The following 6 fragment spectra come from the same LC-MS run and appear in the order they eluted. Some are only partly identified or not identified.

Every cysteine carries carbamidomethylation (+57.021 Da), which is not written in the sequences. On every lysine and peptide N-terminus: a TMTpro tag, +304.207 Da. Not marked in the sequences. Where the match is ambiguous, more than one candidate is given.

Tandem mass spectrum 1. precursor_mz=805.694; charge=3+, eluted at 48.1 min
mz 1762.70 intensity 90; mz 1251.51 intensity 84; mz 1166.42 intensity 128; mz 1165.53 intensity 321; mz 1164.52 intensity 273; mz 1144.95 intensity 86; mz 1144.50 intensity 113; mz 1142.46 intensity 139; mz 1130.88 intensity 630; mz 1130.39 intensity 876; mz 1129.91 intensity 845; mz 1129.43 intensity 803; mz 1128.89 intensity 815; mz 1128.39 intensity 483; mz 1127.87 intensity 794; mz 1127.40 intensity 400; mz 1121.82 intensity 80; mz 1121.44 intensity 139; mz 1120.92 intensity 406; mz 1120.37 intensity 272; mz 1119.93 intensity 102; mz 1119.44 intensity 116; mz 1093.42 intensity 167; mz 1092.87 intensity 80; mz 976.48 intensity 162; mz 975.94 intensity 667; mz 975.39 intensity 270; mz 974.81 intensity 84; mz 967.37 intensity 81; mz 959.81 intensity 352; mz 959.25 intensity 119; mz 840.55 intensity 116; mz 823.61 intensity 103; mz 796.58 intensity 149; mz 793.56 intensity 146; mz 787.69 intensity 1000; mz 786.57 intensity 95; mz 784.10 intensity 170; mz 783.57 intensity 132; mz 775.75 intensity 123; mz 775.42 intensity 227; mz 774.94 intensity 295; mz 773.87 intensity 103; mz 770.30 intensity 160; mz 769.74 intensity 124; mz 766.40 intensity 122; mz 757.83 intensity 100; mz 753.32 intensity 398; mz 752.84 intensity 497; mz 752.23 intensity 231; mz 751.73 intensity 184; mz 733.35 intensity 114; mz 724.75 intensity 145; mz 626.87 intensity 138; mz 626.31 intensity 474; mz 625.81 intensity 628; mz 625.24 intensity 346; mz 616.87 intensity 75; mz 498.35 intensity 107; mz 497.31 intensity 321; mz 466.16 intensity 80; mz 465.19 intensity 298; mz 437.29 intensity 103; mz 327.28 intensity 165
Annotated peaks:
- 497.31: y4
- 327.28: y5^2+ +R
- 625.24: y9^2+
- 974.81: y17^2+
- 465.19: b1 +C
- 733.35: b5
- 1164.52: b9
- 959.25: b14^2+
- 1120.37: b17^2+ +PPQ
- 437.29: a1
- 466.16: b1 iso1
- 498.35: y4 iso1
Top hit: CPGGGVCGDCCFERPPQR isolated at M+2 [likely]

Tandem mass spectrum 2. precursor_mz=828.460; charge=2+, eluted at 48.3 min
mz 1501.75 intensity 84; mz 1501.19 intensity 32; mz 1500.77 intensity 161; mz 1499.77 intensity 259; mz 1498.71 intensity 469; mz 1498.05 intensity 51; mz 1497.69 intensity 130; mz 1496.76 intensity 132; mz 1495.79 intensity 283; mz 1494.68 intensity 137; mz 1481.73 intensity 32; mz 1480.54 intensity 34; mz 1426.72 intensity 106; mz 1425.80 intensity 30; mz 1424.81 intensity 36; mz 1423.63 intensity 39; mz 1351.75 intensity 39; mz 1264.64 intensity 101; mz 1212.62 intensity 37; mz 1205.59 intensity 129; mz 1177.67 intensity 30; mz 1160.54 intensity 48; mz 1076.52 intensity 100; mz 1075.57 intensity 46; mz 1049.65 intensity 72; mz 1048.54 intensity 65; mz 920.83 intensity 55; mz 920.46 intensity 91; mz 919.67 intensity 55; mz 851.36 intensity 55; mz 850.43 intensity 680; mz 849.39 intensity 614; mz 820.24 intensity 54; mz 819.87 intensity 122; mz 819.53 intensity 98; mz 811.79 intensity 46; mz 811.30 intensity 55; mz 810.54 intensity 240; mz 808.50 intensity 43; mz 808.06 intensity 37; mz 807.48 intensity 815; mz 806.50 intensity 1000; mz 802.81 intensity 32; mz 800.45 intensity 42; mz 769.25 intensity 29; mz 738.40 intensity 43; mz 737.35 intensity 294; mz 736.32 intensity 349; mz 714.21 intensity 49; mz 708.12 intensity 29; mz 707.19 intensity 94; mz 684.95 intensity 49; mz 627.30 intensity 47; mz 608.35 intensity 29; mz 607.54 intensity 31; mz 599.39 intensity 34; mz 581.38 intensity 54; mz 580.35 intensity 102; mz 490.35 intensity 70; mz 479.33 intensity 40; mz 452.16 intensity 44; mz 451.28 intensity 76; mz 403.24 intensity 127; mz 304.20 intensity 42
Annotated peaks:
- 806.50: y4
- 919.67: y5 +I
- 1264.64: y8 +SQ(+0.98)E
- 479.33: b2 +SS
- 608.35: b3 +Q(+0.98)
- 737.35: b4 +E
- 850.43: b5 +I
- 1076.52: b7 +PE
- 1205.59: b8 +E
- 1160.54: y7-NH3
- 580.35: y2 or a3
- 819.53: p-H2O^2+
- 738.40: b4 iso1
- 851.36: b5 iso1
Top hit: SSQ(+0.98)EIPEEK [likely]; SSQEIPEEK isolated at M+1 [long shot]
Protein match: Cytochrome bc1 complex Rieske iron-sulfur subunit (KY5_2134c, A0A291Q6B9)

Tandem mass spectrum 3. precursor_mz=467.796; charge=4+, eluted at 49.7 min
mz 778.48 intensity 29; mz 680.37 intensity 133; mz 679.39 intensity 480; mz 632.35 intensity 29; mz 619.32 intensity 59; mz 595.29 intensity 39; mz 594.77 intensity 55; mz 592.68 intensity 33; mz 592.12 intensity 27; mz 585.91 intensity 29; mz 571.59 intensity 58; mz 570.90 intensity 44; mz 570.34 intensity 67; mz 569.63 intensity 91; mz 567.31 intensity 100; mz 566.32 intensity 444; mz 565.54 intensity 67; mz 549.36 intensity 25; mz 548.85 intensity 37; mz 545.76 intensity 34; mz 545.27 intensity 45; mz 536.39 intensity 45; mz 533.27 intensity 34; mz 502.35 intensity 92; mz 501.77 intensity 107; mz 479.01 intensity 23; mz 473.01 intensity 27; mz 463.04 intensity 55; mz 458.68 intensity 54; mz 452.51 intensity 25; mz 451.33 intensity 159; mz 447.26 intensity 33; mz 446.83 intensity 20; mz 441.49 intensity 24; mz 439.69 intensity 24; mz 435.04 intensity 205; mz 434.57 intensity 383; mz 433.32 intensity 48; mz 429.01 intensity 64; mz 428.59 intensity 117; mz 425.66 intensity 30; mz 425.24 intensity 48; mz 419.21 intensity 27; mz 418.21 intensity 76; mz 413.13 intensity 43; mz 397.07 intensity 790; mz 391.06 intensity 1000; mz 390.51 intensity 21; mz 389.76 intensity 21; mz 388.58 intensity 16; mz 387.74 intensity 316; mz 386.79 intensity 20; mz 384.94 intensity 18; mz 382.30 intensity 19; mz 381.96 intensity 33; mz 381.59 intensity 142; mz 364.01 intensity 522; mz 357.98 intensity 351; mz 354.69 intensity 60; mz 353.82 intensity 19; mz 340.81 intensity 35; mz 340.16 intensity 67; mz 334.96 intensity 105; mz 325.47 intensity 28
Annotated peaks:
- 451.33: y1 +K
- 566.32: y2 +D
- 679.39: y3 +L
- 778.48: y4 +V
- 364.01: b5^3+
- 397.07: b6^3+ +V
- 435.04: b7^3+ +L
- 334.96: y6^3+ or b4^3+
- 501.77: y6^2+ or b4^2+
- 452.51: y1 iso1
- 567.31: y2 iso1
- 680.37: y3 iso1
Top hit: KGAHSVLDK isolated at M+1 [near certain]
Protein match: L-arabinose-binding periplasmic protein AraF (KY5_6183, A0A291QHL6)

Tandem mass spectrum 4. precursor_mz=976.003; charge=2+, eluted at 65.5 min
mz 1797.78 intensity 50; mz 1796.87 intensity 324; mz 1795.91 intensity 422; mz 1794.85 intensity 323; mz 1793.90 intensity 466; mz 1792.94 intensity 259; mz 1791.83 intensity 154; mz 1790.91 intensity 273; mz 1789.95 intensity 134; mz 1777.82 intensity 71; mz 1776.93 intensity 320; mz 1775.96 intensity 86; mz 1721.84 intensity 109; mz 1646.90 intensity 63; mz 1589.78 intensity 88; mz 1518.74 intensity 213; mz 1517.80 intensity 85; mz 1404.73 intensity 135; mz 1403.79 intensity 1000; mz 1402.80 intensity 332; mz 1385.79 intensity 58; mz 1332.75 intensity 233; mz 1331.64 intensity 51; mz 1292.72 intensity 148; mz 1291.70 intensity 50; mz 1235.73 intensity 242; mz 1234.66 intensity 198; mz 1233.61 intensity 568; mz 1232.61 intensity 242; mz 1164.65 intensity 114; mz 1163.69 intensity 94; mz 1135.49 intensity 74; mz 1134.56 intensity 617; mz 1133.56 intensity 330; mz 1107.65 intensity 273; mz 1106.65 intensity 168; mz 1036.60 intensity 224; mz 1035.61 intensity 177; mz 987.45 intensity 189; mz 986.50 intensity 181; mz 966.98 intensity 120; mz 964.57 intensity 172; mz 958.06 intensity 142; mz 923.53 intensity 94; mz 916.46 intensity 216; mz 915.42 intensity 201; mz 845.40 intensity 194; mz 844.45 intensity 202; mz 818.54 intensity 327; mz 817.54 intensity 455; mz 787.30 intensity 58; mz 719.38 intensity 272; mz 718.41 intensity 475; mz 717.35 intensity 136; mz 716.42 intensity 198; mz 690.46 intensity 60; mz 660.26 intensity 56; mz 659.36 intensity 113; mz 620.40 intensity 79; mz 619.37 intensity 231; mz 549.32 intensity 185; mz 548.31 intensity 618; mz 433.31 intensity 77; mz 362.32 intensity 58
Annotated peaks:
- 659.36: y7
- 716.42: y8 +G
- 787.30: y9 +A
- 844.45: y10 +G
- 915.42: y11 +A
- 986.50: y12 +A
- 1133.56: y13 +F
- 1232.61: y14 +V
- 1331.64: y15 +V
- 1402.80: y16 +A
- 1517.80: y17 +D
- 362.32: b1 +G
- 433.31: b2 +A
- 548.31: b3 +D
- 619.37: b4 +A
- 718.41: b5 +V
- 817.54: b6 +V
- 964.57: b7 +F
- 1035.61: b8 +A
- 1106.65: b9 +A
- 1163.69: b10 +G
- 1291.70: b12 +AG
- 1589.78: b16
- 1775.96: b18 +AD
- 1385.79: y16-NH3
- 690.46: a5
- 549.32: b3 iso1
- 620.40: b4 iso1
- 660.26: y7 iso1
- 719.38: b5 iso1
Top hit: GADAVVFAAGAGPGSGADR isolated at M+1 [near certain]
Protein match: Cytosine deaminase (KY5_4766c, A0A291QE80)

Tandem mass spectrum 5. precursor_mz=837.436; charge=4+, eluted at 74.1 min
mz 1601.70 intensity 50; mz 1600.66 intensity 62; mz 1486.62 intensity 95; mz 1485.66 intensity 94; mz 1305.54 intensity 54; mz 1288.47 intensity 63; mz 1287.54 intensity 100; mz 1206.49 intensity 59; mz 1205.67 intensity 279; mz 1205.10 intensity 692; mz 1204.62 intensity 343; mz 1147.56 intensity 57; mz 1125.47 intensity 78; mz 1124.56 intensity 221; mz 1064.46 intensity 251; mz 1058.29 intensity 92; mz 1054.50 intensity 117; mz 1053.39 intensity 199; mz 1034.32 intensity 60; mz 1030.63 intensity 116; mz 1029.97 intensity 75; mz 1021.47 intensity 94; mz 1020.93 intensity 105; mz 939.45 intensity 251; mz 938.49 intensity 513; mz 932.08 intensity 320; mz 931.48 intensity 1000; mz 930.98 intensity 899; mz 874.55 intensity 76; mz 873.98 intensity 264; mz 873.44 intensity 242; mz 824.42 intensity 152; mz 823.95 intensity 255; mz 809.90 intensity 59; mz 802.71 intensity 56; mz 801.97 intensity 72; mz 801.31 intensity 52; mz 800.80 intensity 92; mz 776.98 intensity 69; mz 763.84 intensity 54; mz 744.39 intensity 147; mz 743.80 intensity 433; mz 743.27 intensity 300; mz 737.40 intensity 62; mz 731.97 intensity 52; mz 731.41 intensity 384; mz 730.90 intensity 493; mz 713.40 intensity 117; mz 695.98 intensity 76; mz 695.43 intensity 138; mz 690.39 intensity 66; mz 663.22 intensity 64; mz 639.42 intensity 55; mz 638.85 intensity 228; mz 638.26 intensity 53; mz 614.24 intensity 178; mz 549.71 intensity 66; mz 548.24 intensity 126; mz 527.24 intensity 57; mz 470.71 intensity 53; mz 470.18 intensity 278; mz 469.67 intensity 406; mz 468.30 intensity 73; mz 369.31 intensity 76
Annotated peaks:
- 614.24: y5
- 713.40: y6 +V
- 938.49: y8 +PQ
- 469.67: y8^2+
- 1053.39: y9 +D
- 527.24: y9^2+
- 1124.56: y10 +A
- 1287.54: y11 +Y
- 1485.66: y13 +PT
- 743.80: y13^2+
- 1600.66: y14 +D
- 800.80: y14^2+
- 737.40: b1 +K
- 369.31: b1^2+
- 468.30: b3^2+ +PT
- 638.85: b6^2+ +PED
- 730.90: b8^2+ +LA
- 823.95: b9^2+ +W
- 873.98: b10^2+ +V
- 931.48: b11^2+ +D
- 1029.97: b13^2+ +PT
- 1205.10: b16^2+ +YAD
- 1058.29: b23^3+
- 1021.47: b13-H2O^2+ or b13-NH3^2+
- 939.45: y8 iso1
- 1054.50: y9 iso1
- 1125.47: y10 iso1
- 1288.47: y11 iso1
- 1486.62: y13 iso1
- 1601.70: y14 iso1
Top hit: KPTPEDLAWVDPTYADPQVCHAAR isolated at M+1 [near certain]
Protein match: Peptidase C39-like domain-containing protein (KY5_1182c, A0A291Q361)

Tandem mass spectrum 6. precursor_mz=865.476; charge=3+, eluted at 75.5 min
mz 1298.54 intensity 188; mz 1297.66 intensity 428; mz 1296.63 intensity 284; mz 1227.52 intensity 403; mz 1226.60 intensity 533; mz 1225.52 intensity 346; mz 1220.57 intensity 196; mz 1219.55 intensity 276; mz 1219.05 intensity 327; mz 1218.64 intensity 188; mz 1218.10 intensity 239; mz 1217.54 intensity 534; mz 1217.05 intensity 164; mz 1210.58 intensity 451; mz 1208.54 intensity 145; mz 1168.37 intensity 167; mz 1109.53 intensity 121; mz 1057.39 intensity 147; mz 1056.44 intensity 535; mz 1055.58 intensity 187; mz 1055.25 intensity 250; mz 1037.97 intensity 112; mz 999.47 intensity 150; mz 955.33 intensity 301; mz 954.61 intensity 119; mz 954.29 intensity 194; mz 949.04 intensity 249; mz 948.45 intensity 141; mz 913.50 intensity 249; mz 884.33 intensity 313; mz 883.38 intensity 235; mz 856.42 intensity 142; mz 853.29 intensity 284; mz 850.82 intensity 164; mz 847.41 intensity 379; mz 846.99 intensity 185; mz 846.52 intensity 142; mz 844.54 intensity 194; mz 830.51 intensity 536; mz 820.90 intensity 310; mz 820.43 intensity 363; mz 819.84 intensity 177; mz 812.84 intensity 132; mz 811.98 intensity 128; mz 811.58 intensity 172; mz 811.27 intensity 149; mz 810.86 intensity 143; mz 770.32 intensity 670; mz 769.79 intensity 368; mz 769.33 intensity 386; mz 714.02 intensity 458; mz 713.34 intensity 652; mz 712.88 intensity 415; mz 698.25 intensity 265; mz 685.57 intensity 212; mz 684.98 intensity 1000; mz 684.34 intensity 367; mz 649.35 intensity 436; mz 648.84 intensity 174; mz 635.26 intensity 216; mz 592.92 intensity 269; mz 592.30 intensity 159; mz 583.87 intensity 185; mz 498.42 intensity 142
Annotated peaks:
- 698.25: y6
- 769.33: y7 +A
- 884.33: y8 +N(+0.98)
- 955.33: y9 +A
- 1056.44: y10 +T
- 1226.60: y12 +GL
- 1297.66: y13 +A
- 649.35: y13^2+
- 498.42: b7^2+
- 592.30: b9^2+ +TS
- 1296.63: b10 +I
- 648.84: b10^2+
- 684.34: b11^2+ +A
- 713.34: b12^2+ +G
- 769.79: b13^2+ +L
- 820.43: b14^2+ +T
- 913.50: b16^2+ +AN(+0.98)
- 949.04: b17^2+ +A
- 999.47: b18^2+ +T
- 1109.53: b20^2+ +GY
- 1210.58: b22^2+ +SD
- 846.52: b15-H2O^2+
- 1057.39: y10 iso1
- 1227.52: y12 iso1
- 1298.54: y13 iso1
Top hit: LRPGAPVTSIAGLTAN(+0.98)ATGYSDR isolated at M+1 [likely]; LRPGAPVTSIAGLTANATGYSDR isolated at M+2 [long shot]
Protein match: Cytochrome P450 (KY5_6246, A0A291QIF7)

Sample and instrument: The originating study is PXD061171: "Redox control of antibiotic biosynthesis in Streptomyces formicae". The analysed material came from Streptomyces formicae. Recorded for this sample: material: whole-cell biomass; medium: SFM agar; time: 5 days growth. The sample was digested using trypsin. The instrument in this experiment was Orbitrap Eclipse; ions were fragmented by CID. Fragment m/z values are accurate only to about 0.5.